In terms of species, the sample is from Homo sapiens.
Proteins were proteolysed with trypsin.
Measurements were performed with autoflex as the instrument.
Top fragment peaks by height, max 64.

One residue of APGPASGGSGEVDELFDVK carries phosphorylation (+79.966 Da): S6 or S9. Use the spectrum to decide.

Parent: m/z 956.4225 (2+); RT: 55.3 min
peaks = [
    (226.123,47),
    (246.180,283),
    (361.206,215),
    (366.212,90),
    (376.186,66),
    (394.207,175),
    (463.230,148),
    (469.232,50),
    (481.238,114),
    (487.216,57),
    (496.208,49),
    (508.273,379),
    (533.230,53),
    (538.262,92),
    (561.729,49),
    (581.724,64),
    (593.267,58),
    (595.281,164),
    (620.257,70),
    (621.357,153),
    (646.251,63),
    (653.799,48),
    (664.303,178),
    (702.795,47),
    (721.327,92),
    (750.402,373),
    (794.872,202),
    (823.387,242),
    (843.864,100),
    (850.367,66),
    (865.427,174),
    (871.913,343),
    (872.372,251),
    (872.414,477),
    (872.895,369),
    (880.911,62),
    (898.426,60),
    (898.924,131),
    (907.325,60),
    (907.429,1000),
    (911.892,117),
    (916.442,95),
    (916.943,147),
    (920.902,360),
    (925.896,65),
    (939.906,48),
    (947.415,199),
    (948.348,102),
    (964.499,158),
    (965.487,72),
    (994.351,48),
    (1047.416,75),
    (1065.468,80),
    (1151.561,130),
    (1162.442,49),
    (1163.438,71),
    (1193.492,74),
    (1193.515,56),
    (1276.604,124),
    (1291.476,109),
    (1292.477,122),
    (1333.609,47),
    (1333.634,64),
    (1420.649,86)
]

The ions b6 at 481.238 and b8 at 595.281 fit S9 and not S6. Result: site S9, APGPASGGS(ph)GEVDELFDVK.

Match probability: 99%
Annotated peaks: 907.429 precursor-H3PO4(2+) | 872.414 y18-H3PO4(2+) M+1 | 508.273 y4 | 750.402 y6 | 920.902 y18(2+) | 871.913 y18-H3PO4(2+) | 246.180 y2 | 872.372 y17(2+) | 823.387 y17-H3PO4(2+) | 361.206 y3 | 794.872 y16-H3PO4(2+) | 947.415 precursor-H2O(2+) | 664.303 b9-H3PO4 | 394.207 b5 | 865.427 y7 | 595.281 b8 | 964.499 y8 | 621.357 y5 | 463.230 b6-H2O | 1276.604 y12-H3PO4 | 1292.477 b14 M+1 | 911.892 y18-H2O(2+) | 481.238 b6 | 1291.476 b14 | 948.348 b11 | 843.864 y16(2+) | 538.262 b7 | 721.327 b10-H3PO4 | 366.212 a5 | 1420.649 y14-H3PO4 | 1047.416 b12 | 376.186 int LFD | 850.367 b11-H3PO4 | 1333.634 y13-H3PO4 | 1193.515 b14-H3PO4 | 1162.442 b13